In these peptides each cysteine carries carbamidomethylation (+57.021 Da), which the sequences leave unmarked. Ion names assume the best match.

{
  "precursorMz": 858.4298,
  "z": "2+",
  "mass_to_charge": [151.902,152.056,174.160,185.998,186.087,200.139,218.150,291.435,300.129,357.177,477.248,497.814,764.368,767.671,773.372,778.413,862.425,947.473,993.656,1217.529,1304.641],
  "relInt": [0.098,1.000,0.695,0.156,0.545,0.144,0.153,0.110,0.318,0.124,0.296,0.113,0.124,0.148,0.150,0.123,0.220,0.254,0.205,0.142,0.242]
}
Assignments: {"y2": 218.150, "y5": 477.248, "y9": 947.473, "b2": 186.087, "b3": 300.129, "y2-18": 200.139, "int(NIE)": 357.177}
Candidate: GQNIEQVNWAVGAMAK
ID confidence: 90%
Calculated mass: 1714.8461 Da
Intensity explained: 34%
Backbone bonds with an ion: 5 of 15
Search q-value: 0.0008
From protein: Myosin-2 (myo-2, P12845)
Location: 418-433
Taxon: Caenorhabditis elegans
Order not shown by the fragments: G1-Q2, I4-V7, N8-V11, G12-M14, A15-K16

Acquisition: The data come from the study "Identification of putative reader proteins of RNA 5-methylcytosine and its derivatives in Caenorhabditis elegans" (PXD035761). Sample origin: Caenorhabditis elegans. Recorded for this sample: material: whole worm lysate, RNA bait pulldown; time: gravid adult; medium: NGM plates with E. coli HB101. The protease here was trypsin. Measured on Q Exactive. Fragment m/z values are singly charged equivalents where a charge could be assigned, and as recorded otherwise.